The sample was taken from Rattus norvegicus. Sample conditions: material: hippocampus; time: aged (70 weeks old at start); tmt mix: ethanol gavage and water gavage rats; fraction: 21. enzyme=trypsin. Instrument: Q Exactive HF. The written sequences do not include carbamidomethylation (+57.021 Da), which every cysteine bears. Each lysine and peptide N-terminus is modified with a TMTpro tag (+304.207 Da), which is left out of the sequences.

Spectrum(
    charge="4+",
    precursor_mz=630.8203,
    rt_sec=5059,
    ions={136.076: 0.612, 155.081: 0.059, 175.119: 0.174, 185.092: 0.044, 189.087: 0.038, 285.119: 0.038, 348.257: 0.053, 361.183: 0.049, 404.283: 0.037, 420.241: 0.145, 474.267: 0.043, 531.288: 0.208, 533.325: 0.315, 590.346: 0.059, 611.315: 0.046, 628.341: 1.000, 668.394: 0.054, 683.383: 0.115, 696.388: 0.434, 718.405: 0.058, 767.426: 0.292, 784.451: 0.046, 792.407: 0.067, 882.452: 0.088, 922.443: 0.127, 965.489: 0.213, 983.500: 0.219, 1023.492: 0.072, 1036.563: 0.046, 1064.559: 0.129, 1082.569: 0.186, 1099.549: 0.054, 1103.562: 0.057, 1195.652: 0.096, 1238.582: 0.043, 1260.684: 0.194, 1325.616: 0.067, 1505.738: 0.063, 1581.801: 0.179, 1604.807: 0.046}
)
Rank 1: DLYAN(deam)TVLSGGTTMYPGIADR, confident
Mods: deamidation on N5
Chemical formula: C104[13C]7H175N25[15N]2O37S
Theoretical neutral mass: 2519.2538 Da
Error: -0.7 ppm
Explained intensity: 83%
Bond coverage: 16 of 20
Observed mass: 2519.252 Da
Assigned peaks: 136.076 immonium Y | 155.081 int(PG) | 175.119 y1 | 361.183 y3 | 420.241 b1 | 474.267 y4 | 531.288 y5 | 533.325 b2 | 611.315 y6-NH3 | 628.341 y6 | 668.394 a3 | 696.388 b3 | 767.426 b4 | 882.452 b5 | 922.443 y8 | 965.489 b6-H2O | 983.500 b6 | 1023.492 y9 | 1064.559 b7-H2O | 1082.569 b7 | 1195.652 b8 | 1238.582 y12 | 1325.616 y13 | 1581.801 b13-NH3